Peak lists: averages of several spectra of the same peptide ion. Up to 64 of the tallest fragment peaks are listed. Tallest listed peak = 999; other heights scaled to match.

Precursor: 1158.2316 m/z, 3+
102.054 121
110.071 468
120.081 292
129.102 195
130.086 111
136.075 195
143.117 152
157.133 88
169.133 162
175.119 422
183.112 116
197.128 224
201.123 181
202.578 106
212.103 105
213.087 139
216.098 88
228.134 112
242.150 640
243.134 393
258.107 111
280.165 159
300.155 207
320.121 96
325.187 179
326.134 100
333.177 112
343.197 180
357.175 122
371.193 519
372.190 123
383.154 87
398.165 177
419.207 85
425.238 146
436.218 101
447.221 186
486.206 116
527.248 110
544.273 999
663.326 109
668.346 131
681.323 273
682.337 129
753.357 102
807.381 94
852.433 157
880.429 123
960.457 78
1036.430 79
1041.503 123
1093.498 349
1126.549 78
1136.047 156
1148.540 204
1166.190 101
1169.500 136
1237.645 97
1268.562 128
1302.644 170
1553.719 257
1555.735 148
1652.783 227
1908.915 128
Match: AGLEVDGVEPVAGSFHGVVVGEVVEC[+57.0215]AQHPNADK
Confidence: fairly high, 90%
Next best: none close
Theoretical neutral mass: 3471.6729 Da
Matched intensity: 55%
Organism: Escherichia coli
Residues the ladder does not order: A1-L3, V5-V19, V20-V23, E25-C26, A27-H29, A32-K34
Fragment matches:
| m/z | ion |
|---|---|
| 544.27 | y5 |
| 242.15 | b3 |
| 371.19 | b4 |
| 110.07 | H immonium |
| 243.13 | int(LE) |
| 120.08 | F immonium |
| 1652.78 | y15 |
| 197.13 | int(PV) |
| 300.16 | int(GLE) |
| 129.10 | y1-H2O |
| 447.22 | y4 |
| 343.20 | a4 |
| 325.19 | int(PVAG) |
| 398.17 | int(PNAD) |
| 169.13 | int(PV-CO) |
| 425.24 | int(VEPV) |
| 1169.50 | y10 |
| 1268.56 | y11 |
| 880.43 | y8 |
| 102.05 | E immonium |
| 333.18 | y3 |
| 228.13 | int(VAG) |
| 130.09 | y1-NH3 |
| 527.25 | y5-NH3 |
| 663.33 | y6-H2O |
| 212.10 | int(PN) |
| 216.10 | int(AGS) |

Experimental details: Sample: Escherichia coli. Fragmentation mode: HCD.